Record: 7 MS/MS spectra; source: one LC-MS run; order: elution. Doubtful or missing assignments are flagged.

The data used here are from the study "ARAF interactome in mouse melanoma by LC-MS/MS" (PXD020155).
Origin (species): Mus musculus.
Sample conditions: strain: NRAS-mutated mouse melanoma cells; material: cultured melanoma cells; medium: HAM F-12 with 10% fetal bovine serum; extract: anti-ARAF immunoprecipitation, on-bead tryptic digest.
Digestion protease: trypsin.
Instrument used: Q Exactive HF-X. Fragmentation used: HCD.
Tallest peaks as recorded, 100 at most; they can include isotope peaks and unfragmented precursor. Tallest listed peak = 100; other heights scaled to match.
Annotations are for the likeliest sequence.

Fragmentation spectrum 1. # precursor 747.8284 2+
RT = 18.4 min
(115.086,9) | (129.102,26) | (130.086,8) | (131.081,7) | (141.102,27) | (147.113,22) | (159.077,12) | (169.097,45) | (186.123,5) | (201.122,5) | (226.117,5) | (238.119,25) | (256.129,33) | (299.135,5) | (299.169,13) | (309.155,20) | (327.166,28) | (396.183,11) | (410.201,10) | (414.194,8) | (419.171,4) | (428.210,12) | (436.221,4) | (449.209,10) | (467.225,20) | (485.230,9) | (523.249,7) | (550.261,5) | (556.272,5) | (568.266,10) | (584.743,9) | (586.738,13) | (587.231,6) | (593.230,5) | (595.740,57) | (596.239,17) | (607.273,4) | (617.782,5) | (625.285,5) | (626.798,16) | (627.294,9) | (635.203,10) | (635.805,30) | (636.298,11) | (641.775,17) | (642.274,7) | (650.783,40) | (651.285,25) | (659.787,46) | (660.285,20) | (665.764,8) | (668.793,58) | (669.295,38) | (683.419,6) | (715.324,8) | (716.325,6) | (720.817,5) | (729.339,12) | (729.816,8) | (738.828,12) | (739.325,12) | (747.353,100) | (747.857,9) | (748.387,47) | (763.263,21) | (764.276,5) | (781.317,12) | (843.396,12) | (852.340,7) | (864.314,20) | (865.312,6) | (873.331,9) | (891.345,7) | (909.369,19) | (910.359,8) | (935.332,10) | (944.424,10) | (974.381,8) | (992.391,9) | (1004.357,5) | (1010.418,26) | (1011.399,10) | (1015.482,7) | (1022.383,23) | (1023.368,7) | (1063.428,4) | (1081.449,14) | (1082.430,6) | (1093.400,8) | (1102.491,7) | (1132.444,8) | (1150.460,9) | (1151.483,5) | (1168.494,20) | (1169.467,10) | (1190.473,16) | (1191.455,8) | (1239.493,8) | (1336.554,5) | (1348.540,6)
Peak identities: 129.10 [y1-H2O+], 130.09 [y1-NH3+], 131.08 [a2+], 141.10 [int(PA-CO)], 147.11 [y1+], 159.08 [b2+], 169.10 [int(PA)], 238.12 [b3-H2O+], 256.13 [b3+], 299.17 [a4+], 309.16 [b4-H2O+], 327.17 [b4+], 396.18 [b5-H2O+], 414.19 [b5+], 419.17 [y3+], 428.21 [int(PASAT)], 467.23 [b6-H2O+], 485.23 [b6+], 568.27 [b7-H2O+], 584.74 [y12++], 593.23 [y5+], 607.27 [b14++], 625.29 [b8-H2O+], 659.79 [y14-H2O++], 660.29 [y14-H2O++ iso1], 665.76 [b15-H2O++], 668.79 [y14++], 669.30 [y14++ iso1], 738.83 [precursor-H2O++], 739.33 [precursor-H2O++ iso1], 764.28 [y7-NH3+], 781.32 [y7+], 852.34 [y8+], 891.35 [y9-H2O+], 909.37 [y9+], 992.39 [y10-H2O+], 1010.42 [y10+], 1063.43 [y11-H2O+], 1081.45 [y11+], 1150.46 [y12-H2O+], 1151.48 [y12-NH3+], 1168.49 [y12+], 1336.55 [y14+], 1348.54 [b15+]
Peptide call: GTPASATGASTSSHC(+31.99)K
Confidence: good, 90%
Mods: dioxidation on C15 | Bond coverage: 12 of 15 | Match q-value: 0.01 | Neutral mass: 1493.642 Da

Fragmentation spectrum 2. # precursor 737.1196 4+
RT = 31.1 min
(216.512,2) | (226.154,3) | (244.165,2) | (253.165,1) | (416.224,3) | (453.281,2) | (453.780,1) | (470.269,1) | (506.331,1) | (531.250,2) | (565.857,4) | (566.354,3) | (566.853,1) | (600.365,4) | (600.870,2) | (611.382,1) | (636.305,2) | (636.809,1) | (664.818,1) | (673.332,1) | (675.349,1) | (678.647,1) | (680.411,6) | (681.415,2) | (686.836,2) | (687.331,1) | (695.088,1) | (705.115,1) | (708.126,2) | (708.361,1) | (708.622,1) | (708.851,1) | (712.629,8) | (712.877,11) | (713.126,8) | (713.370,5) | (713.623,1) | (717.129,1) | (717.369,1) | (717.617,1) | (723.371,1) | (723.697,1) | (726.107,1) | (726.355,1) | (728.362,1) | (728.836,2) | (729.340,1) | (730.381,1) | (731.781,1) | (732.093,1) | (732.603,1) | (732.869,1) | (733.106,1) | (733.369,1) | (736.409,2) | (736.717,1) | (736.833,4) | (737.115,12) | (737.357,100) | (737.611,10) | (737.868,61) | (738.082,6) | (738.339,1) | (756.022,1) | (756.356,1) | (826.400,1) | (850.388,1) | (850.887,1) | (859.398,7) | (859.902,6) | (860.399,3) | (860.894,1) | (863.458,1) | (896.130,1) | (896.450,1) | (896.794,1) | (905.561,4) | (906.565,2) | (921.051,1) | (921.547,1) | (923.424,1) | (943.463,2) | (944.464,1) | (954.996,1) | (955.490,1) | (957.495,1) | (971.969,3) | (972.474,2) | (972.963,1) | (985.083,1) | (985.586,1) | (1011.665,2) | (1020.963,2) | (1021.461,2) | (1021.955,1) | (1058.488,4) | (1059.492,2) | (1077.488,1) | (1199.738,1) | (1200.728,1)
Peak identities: 453.28 [y8++], 453.78 [y8++ iso1], 470.27 [y4+], 565.86 [y10++], 566.35 [y10++ iso1], 566.85 [y10++ iso2], 600.37 [y11-H3PO4++], 600.87 [y11-H3PO4++ iso1], 636.31 [b6+], 680.41 [y6+], 681.42 [y6+ iso1], 712.63 [precursor-H3PO4++++], 712.88 [precursor-H3PO4++++ iso1], 713.13 [precursor-H3PO4++++ iso2], 713.37 [precursor-H3PO4++++ iso3], 728.84 [b15-H2O++], 729.34 [b15-H2O++ iso1], 732.60 [precursor-H2O++++], 732.87 [precursor-NH3++++], 737.12 [precursor++++], 756.02 [b22+++], 756.36 [b22+++ iso1], 859.40 [b18-H3PO4++], 859.90 [b18-H3PO4++ iso1], 860.40 [b18-H3PO4++ iso2], 860.89 [b18-H3PO4++ iso3], 905.56 [y8+], 906.57 [y8+ iso1], 923.42 [b9+], 955.00 [y18-NH3++], 955.49 [y18-NH3++ iso1], 971.97 [b20-H3PO4++], 972.47 [b20-H3PO4++ iso1], 1020.96 [b20++], 1021.46 [b20++ iso1], 1021.96 [b20++ iso2], 1077.49 [b11+], 1199.74 [y11-H3PO4+]
Peptide call: TSSGFRAESPGPGSRSSS(+79.97)PKPKPLPTPR
Confidence: tentative, 55%
Alternatives: none of these, tentative, 45%
Neutral mass: 2944.449 Da

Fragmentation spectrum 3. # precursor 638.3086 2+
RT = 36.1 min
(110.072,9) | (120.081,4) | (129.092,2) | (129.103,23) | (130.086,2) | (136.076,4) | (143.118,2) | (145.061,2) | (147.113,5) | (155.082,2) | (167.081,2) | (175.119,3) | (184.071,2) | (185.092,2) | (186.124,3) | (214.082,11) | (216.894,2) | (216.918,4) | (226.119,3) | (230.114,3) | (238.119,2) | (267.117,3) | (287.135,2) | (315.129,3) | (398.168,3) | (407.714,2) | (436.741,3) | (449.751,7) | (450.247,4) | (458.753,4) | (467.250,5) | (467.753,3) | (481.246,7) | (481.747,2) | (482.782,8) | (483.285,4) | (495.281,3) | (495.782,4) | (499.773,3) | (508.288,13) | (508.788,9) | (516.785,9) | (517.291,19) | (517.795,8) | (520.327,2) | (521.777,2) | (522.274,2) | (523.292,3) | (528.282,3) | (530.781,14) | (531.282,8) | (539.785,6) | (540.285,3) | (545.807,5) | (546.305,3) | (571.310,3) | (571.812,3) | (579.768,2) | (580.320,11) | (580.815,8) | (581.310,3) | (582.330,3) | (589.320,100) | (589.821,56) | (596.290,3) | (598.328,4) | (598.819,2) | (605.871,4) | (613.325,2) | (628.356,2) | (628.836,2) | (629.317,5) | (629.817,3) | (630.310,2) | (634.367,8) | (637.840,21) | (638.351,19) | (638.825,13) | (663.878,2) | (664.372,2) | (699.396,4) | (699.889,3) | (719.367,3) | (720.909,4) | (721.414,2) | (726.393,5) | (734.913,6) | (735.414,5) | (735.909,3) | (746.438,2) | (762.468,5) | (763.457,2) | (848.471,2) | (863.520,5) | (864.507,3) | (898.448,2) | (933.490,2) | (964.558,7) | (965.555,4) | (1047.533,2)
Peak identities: 120.08 [immonium F], 145.06 [b2+], 214.08 [b3-H3PO4+], 315.13 [b4-H3PO4+], 407.71 [b8-H3PO4++], 481.25 [b9-H3PO4++], 481.75 [b9-H3PO4++ iso1], 482.78 [y8++], 483.29 [y8++ iso1], 517.29 [y9-H3PO4++], 517.80 [y9-H3PO4++ iso1], 520.33 [y4+], 530.78 [b10-H3PO4++], 531.28 [b10-H3PO4++ iso1], 545.81 [y10-H3PO4++], 546.31 [y10-H3PO4++ iso1], 579.77 [b10++], 589.32 [precursor-H3PO4++], 589.82 [precursor-H3PO4++ iso1], 634.37 [y5+], 762.47 [y6+], 863.52 [y7+], 964.56 [y8+], 965.56 [y8+ iso1]
Peptide call: SGS(+79.97)TTKNRFVV
Confidence: firm, 99%
Mods: phosphorylation on S3 | Bond coverage: 7 of 10 | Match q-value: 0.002 | Neutral mass: 1274.603 Da

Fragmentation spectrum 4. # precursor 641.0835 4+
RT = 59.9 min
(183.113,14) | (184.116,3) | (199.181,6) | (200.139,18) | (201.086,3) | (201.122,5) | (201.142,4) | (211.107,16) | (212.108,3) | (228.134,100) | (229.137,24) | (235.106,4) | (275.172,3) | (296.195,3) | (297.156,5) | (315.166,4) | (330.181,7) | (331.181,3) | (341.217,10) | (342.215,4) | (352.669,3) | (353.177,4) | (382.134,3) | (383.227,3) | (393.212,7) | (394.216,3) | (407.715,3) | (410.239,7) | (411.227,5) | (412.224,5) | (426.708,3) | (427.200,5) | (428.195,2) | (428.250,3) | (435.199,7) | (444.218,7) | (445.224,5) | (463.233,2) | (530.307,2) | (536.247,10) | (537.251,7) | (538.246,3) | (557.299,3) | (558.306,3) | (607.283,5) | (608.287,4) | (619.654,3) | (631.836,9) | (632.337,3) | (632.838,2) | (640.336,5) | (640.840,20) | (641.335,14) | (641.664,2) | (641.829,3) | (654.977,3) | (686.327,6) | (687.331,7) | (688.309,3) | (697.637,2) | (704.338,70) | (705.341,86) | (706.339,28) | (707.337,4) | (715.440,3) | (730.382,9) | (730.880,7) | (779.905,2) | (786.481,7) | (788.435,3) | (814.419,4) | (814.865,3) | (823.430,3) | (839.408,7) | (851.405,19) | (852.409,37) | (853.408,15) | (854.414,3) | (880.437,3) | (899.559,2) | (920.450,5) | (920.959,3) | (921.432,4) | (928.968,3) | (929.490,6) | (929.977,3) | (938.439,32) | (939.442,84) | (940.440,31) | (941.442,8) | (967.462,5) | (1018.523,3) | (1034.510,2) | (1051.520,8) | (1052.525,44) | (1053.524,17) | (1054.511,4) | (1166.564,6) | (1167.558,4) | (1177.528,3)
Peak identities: 199.18 [a2+], 619.65 [y16+++], 687.33 [b6-NH3+], 730.38 [y12++], 730.88 [y12++ iso1], 779.91 [y13++], 788.44 [y6+], 814.42 [y14-H2O++], 823.43 [y14++], 880.44 [y15++], 920.45 [y16-NH3++], 920.96 [y16-NH3++ iso1], 928.97 [y16++], 1018.52 [y8+]
Peptide call: LLDFSQPNSVAELQETPREMKK selected as M+1
Confidence: good, 90%
Mods: none | Bond coverage: 7 of 21 | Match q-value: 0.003 | Neutral mass: 2560.305 Da (M+1 peak)

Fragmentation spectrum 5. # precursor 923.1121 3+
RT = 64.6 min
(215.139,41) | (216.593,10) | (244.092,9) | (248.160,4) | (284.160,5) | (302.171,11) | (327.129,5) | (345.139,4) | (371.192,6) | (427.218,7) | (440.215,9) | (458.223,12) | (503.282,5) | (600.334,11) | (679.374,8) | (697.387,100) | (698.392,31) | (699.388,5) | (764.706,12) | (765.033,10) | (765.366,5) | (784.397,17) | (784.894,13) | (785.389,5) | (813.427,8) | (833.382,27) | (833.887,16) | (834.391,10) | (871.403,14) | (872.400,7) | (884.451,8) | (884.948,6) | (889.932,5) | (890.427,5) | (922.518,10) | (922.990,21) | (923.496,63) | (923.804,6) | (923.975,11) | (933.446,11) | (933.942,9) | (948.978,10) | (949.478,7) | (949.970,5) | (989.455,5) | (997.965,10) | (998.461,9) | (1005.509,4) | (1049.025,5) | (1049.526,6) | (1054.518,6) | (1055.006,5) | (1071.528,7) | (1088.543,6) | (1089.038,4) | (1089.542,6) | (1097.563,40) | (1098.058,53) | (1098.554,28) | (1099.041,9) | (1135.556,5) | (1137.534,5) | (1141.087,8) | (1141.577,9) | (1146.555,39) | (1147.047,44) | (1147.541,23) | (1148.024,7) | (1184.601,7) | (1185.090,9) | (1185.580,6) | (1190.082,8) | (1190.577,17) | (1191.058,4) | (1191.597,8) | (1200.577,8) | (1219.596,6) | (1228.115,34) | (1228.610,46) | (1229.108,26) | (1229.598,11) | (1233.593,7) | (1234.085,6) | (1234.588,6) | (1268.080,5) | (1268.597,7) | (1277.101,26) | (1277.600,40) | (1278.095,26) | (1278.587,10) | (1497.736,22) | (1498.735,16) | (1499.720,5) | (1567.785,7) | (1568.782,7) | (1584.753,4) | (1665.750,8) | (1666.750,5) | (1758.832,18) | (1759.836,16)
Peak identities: 215.14 [b2+], 248.16 [y2+], 284.16 [b3-H2O+], 302.17 [b3+], 371.19 [b4-H2O+], 427.22 [int(PSIE)], 458.22 [b5-H2O+], 503.28 [y5+], 600.33 [y6+], 679.37 [y7-H2O+], 697.39 [y7+], 698.39 [y7+ iso1], 784.40 [y16-H3PO4++], 784.89 [y16-H3PO4++ iso1], 785.39 [y16-H3PO4++ iso2], 833.38 [y16++], 833.89 [y16++ iso1], 834.39 [y16++ iso2], 884.45 [b9-H2O+], 889.93 [y17++], 890.43 [y17++ iso1], 933.45 [y18++], 933.94 [y18++ iso1], 948.98 [y19-H3PO4++], 949.48 [y19-H3PO4++ iso1], 997.97 [y19++], 998.46 [y19++ iso1], 1005.51 [y20-H3PO4++], 1049.03 [y21-H3PO4++], 1049.53 [y21-H3PO4++ iso1], 1054.52 [y20++], 1071.53 [y11-H3PO4+], 1097.56 [y22-H3PO4++], 1098.06 [y22-H3PO4++ iso1], 1098.55 [y22-H3PO4++ iso2], 1137.53 [y22-H2O++], 1141.09 [y23-H3PO4++], 1146.56 [y22++], 1147.05 [y22++ iso1], 1147.54 [y22++ iso2], 1184.60 [y24-H3PO4++], 1190.08 [y23++], 1190.58 [y23++ iso1], 1200.58 [y12-H3PO4+], 1228.12 [y25-H3PO4++], 1228.61 [y25-H3PO4++ iso1], 1229.11 [y25-H3PO4++ iso2], 1233.59 [y24++], 1234.09 [y24++ iso1], 1234.59 [y24++ iso2], 1268.08 [y25-H2O++], 1268.60 [y25-NH3++], 1277.10 [y25++], 1277.60 [y25++ iso1], 1278.10 [y25++ iso2], 1278.59 [y25++ iso3], 1567.79 [y16-H3PO4+], 1568.78 [y16-H3PO4+ iso1], 1665.75 [y16+], 1666.75 [y16+ iso1]
Peptide call: TISSSPSIESLPGGREFTGS(+79.97)PPPSATK
Confidence: good, 90%
Mods: phosphorylation on S20 | Bond coverage: 13 of 26 | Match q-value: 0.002 | Neutral mass: 2766.314 Da

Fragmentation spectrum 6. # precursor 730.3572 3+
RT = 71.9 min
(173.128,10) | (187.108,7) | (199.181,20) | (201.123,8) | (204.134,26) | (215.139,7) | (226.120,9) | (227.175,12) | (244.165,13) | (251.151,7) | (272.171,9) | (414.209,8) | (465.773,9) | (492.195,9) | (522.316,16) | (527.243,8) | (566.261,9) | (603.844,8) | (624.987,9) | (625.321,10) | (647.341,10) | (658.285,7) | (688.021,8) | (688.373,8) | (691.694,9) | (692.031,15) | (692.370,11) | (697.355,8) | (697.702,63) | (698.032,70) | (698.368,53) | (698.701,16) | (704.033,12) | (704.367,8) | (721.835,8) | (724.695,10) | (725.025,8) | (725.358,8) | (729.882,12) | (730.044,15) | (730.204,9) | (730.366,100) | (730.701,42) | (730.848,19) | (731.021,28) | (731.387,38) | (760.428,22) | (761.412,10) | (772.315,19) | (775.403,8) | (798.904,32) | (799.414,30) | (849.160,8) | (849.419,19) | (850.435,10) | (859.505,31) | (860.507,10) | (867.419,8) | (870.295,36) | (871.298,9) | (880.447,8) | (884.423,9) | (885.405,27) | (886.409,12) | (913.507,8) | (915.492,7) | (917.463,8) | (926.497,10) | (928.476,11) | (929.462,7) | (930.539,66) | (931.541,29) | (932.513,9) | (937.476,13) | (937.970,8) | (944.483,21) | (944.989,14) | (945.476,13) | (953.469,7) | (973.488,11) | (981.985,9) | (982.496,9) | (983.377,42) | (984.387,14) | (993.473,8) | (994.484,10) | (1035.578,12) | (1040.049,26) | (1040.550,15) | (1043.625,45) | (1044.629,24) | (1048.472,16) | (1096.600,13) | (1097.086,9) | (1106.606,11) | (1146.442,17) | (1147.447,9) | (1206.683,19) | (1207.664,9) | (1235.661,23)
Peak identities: 187.11 [y2-NH3+], 204.13 [y2+], 414.21 [b4-H3PO4+], 465.77 [y9++], 492.20 [b8++], 522.32 [y10++], 603.84 [y11++], 647.34 [y6+], 658.29 [b6-H3PO4+], 697.70 [precursor-H3PO4+++], 698.03 [precursor-H3PO4+++ iso1], 698.37 [precursor-H3PO4+++ iso2], 698.70 [precursor-H3PO4+++ iso3], 724.70 [precursor-NH3+++], 725.03 [precursor-NH3+++ iso1], 725.36 [precursor-NH3+++ iso2], 760.43 [y7+], 772.32 [b7-H3PO4+], 859.51 [y8+], 860.51 [y8+ iso1], 870.30 [b7+], 871.30 [b7+ iso1], 885.41 [b8-H3PO4+], 886.41 [b8-H3PO4+ iso1], 913.51 [y9-NH3+], 917.46 [y17-H3PO4++], 930.54 [y9+], 931.54 [y9+ iso1], 944.48 [b17-H3PO4++], 944.99 [b17-H3PO4++ iso1], 983.38 [b8+], 984.39 [b8+ iso1], 993.47 [b17++], 1043.63 [y10+], 1044.63 [y10+ iso1], 1048.47 [b9-H3PO4+], 1146.44 [b9+], 1147.45 [b9+ iso1], 1206.68 [y11+]
Peptide call: RTSS(+79.97)EDNLYLAVLRASEGK
Confidence: tentative, 55%
Alternatives: RTS(+79.97)SEDNLYLAVLRASEGK, speculative, 30%; RT(+79.97)SSEDNLYLAVLRASEGK, speculative, 10%
Positional isomers that this scan does not fully resolve.
Neutral mass: 2188.050 Da

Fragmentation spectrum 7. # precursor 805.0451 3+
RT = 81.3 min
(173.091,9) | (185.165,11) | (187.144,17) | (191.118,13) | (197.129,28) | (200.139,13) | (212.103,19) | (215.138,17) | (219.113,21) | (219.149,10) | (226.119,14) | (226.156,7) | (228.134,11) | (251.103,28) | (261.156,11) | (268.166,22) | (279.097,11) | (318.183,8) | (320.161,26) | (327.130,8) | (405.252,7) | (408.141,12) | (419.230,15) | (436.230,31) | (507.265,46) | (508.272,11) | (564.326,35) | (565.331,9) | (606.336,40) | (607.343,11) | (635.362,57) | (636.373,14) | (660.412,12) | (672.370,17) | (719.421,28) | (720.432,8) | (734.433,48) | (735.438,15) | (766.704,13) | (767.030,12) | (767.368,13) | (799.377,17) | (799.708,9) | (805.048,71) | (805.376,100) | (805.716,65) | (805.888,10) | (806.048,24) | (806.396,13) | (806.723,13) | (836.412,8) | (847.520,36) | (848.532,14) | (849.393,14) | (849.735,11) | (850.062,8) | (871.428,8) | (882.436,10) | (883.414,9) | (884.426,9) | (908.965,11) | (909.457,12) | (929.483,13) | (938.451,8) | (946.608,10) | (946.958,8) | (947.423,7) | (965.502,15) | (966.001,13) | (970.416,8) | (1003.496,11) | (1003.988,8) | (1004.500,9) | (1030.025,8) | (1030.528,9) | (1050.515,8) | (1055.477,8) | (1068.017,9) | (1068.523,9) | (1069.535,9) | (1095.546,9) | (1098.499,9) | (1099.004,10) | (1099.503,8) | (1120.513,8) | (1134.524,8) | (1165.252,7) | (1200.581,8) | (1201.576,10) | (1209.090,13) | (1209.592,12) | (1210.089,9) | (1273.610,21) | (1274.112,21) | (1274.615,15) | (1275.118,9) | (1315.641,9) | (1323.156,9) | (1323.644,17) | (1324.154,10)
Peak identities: nothing assigned
Peptide call: no reliable match
Neutral mass: 2412.113 Da